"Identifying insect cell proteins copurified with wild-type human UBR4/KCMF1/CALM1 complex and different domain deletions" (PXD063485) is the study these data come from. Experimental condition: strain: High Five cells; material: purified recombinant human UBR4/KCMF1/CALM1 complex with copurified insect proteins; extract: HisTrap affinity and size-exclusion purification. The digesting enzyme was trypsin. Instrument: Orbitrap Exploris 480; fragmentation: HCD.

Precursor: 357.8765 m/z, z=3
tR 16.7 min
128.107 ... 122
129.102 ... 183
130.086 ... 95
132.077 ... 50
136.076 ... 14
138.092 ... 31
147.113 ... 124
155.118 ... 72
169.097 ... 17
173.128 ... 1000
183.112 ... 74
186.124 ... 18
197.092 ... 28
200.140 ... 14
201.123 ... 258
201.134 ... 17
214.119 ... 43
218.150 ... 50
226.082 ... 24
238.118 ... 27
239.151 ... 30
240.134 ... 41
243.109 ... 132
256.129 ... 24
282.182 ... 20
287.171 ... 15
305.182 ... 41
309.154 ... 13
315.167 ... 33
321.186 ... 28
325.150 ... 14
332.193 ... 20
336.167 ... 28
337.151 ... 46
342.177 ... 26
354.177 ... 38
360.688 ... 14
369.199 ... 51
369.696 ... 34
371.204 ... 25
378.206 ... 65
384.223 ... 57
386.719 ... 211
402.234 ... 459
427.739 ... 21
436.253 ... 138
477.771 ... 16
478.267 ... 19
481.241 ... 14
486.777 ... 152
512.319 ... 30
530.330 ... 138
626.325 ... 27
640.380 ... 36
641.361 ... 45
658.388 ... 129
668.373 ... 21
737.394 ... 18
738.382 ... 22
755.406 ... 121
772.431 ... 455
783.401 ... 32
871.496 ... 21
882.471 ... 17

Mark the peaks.
147.113 → y1 +K
218.150 → y2 +A
305.182 → y3 +S
402.234 → y4 +P
530.330 → y5 +K
658.388 → y6 +Q
772.431 → y7 +N
386.719 → y7++
871.496 → y8 +V
436.253 → y8++
486.777 → y9++ +T
201.123 → b2 +VT
384.223 → b7++
427.739 → b8++ +S
129.102 → y1-H2O
130.086 → y1-NH3
200.140 → y2-H2O
287.171 → y3-H2O
512.319 → y5-H2O
640.380 → y6-H2O
641.361 → y6-NH3
321.186 → y6-NH3++
755.406 → y7-NH3
378.206 → y7-NH3++
477.771 → y9-H2O++
478.267 → y9-NH3++
183.112 → b2-H2O
282.182 → b3-H2O
173.128 → a2
186.124 → internal VN-CO
214.119 → internal VN
238.118 → internal PSA-H2O
243.109 → internal NQ
256.129 → internal PSA
315.167 → internal TVN
342.177 → internal VNQ
371.204 → internal NQK

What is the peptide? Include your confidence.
{"VTVNQKPSAK": "almost certain"}

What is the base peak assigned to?
Peak at m/z 173.128, assigned a2: the first 2 residues (VT), charge 1+, minus CO.

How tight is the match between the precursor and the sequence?
Calculated m/z 357.8767 implies an error of -0.7 ppm.

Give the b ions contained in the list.
b2, b7 and b8.